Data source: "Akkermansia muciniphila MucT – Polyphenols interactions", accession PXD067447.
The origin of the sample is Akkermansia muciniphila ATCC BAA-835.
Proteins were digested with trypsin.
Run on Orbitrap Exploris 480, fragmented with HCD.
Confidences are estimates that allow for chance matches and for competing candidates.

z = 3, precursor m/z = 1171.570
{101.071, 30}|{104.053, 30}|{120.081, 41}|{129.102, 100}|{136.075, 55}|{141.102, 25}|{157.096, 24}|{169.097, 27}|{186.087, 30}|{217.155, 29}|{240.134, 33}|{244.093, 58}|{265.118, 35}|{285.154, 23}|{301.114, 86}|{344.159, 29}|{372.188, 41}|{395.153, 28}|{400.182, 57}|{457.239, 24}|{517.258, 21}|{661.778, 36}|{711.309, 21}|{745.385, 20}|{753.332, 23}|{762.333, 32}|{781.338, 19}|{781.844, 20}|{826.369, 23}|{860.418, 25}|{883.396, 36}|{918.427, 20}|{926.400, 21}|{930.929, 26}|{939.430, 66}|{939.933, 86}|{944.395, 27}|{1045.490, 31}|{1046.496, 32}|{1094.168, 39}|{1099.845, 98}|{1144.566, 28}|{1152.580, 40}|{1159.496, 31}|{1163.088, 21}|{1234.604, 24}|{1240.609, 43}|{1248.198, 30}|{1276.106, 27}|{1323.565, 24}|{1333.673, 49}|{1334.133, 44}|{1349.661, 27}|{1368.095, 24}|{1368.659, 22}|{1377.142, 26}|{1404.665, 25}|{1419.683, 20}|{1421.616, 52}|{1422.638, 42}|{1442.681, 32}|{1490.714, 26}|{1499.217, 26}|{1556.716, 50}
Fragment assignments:
y2	217.155
y5	517.258
y24++	1234.604
b8	944.395
b10	1159.496
b11++	661.778
b12	1421.616
b12++	711.309
b17++	939.430
y14-H2O++	745.385
y26-H2O++	1349.661
b8-H2O	926.400
b13-NH3++	753.332
b14-H2O++	781.338
b14-NH3++	781.844
b17-NH3++	930.929
a2	265.118
internal QGV	285.154
internal DQG	301.114
internal DQGV	400.182
imm. Q	101.071
imm. M	104.053
imm. F	120.081
imm. Y	136.075
b17++ M+1	939.933
Leading candidate: EYSSDKSFTNYVTGANIAGFVKVADSMIDQGVV, good, 90%
Theoretical neutral mass: 3511.6817 Da
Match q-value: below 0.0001
Taxon: Akkermansia muciniphila
Order taken from the database: E1-F8, T13-I17, A18-I28, D29-G31